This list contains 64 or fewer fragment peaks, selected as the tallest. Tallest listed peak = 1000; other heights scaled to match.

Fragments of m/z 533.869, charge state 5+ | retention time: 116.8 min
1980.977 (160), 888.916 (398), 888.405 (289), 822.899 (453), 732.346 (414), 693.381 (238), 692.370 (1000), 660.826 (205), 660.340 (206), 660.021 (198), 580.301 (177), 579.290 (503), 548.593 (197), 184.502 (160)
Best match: FFKEHDFFHLDPTNVVLFEQR (prob. 60%)
Neutral mass: 2664.309 Da
Matched peaks:
692.370 → y5+
579.290 → y4+
732.346 → b11++
888.405 → b14++

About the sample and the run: This one is from Mus musculus. Digestion of the proteins employed trypsin. The fragmentation method was HCD, and the measurements were made on Orbitrap Exploris 480.